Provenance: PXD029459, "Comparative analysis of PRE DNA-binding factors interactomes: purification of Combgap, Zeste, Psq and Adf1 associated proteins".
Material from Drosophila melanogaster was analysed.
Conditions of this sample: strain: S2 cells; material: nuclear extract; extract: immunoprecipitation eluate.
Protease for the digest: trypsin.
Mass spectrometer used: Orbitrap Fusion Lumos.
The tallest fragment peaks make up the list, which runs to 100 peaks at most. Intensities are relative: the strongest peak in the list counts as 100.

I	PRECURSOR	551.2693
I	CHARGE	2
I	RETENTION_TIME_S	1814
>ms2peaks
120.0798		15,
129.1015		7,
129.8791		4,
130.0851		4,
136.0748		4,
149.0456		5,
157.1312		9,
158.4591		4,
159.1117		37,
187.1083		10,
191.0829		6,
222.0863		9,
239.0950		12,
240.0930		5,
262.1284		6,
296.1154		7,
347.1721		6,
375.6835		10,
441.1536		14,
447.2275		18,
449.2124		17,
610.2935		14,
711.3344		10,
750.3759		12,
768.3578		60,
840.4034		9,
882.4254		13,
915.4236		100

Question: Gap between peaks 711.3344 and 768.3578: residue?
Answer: Observed difference: 57.0234. Matching residue: glycine (G). Residue mass: 57.0215.

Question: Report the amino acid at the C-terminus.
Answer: Arginine (R).

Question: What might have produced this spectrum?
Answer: SVFGTYGSQR 0.99

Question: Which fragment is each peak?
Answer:
imm(F)	120.0798
imm(Y)	136.0748
a2	159.1117
b2	187.1083
y6-H2O(2+)	347.1721
y7-H2O(2+)	375.6835
y4	447.2275
y8-H2O(2+)	449.2124
y5	610.2935
y6	711.3344
y7	768.3578
y8	915.4236

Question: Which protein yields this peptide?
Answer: CDK5RAP3 protein homolog (CG30291, Q95SK3), residues 83 to 92.